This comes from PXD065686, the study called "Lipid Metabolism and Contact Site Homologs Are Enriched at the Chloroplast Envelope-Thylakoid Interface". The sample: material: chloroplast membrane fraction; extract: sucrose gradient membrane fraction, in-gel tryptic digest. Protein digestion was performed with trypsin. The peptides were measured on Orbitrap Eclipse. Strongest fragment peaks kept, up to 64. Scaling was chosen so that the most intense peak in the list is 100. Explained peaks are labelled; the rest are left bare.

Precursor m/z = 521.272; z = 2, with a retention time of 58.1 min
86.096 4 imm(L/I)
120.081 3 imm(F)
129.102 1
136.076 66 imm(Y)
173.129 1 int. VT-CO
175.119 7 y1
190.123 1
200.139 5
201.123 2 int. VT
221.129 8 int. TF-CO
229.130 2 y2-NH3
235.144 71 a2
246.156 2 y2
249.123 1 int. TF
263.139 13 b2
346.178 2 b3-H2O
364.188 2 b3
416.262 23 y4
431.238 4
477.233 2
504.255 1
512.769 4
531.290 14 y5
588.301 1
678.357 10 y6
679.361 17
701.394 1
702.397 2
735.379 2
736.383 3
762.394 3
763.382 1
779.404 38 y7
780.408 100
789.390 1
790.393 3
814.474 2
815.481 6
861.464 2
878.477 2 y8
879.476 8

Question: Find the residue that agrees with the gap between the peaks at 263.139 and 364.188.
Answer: The spacing comes out at 101.049. That corresponds to threonine (T), residue mass 101.048.

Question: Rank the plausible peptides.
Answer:
1. YVTFDGLAR	near certain, 99%

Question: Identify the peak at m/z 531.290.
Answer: m/z 531.290 is identified as y5, representing the last 5 residues (DGLAR), charge 1+.

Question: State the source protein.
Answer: Chloroplast stem-loop binding protein of 41 kDa b (KIW84_030679, A0A9D4XT18, Pisum sativum), residues 278 to 286.

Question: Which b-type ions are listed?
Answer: b2 and b3.

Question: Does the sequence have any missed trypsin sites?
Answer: None present.